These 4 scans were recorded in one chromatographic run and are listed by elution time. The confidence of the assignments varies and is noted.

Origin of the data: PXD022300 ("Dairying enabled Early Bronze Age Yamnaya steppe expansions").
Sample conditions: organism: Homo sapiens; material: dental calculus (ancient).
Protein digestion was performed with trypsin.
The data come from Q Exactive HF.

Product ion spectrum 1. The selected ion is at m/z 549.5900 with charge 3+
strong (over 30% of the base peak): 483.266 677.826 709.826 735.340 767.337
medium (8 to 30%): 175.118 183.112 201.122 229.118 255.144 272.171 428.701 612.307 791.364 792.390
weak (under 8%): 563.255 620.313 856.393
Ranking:
1. LDN(deam)RYQPM(ox)EPNPR (0.45)
2. LDNRYQ(deam)PM(ox)EPNPR (0.40)
3. LDN(deam)RYQP(ox)MEPNPR (0.10)
The fragments leave the site open.
Peak identities for the first candidate:
175.118,y1
201.122,a2
229.118,b2
255.144,y2-17
272.171,y2
428.701,y7^2
483.266,y4
563.255,internal N(deam)RYQ
612.307,y5
677.826,y11-64^2
709.826,y11^2
735.340,y12-64^2
767.337,y12^2
791.364,b6
856.393,y7

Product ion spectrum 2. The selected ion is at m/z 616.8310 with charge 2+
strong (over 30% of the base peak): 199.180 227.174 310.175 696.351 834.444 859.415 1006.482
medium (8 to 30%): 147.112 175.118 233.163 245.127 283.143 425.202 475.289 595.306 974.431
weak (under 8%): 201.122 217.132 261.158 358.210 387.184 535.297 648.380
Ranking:
1. ILFYTGIN(deam)YK (0.99)
PTMs: deamidation on N8 | Share of listed intensity explained: 75% | Bond coverage: 7 of 9
Peak identities:
147.112,y1
199.180,a2
227.174,b2
233.163,internal LF-28
261.158,internal LF
310.175,y2
387.184,internal TGIN(deam)
425.202,y3
595.306,y5
696.351,y6
859.415,y7
1006.482,y8

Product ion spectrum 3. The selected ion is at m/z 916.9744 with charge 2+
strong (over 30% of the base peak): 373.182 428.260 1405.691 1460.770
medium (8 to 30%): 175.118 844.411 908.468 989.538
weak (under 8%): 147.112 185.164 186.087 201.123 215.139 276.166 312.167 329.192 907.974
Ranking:
1. RTN(deam)TALADLVFSDVPGR (0.90)
PTMs: deamidation on N3 | Share of listed intensity explained: 94% | Bond coverage: 5 of 16
Peak identities:
175.118,y1
312.167,y3-17
329.192,y3
373.182,b3
428.260,y4
844.411,b8
907.974,parent-18^2
908.468,parent-17^2
989.538,y9
1405.691,b13
1460.770,y14

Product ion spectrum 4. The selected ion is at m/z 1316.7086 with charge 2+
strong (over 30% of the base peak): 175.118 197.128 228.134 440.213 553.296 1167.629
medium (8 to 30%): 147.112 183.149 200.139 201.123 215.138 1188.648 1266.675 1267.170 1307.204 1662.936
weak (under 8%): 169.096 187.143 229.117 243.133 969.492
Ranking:
1. VPTPTGSLTDLTFIAEKEVSVEAVK isolated at M+1 (0.90)
PTMs: none | Share of listed intensity explained: 57% | Bond coverage: 7 of 24
Peak identities:
147.112,y1
187.143,internal LT-28
197.128,b2
201.123,internal SL
215.138,internal LT
229.117,internal DL
553.296,b6
969.492,b10
1167.629,y22^2
1188.648,y11
1266.675,y24^2
1267.170,y24^2 isotope
1307.204,parent-18^2
1662.936,y15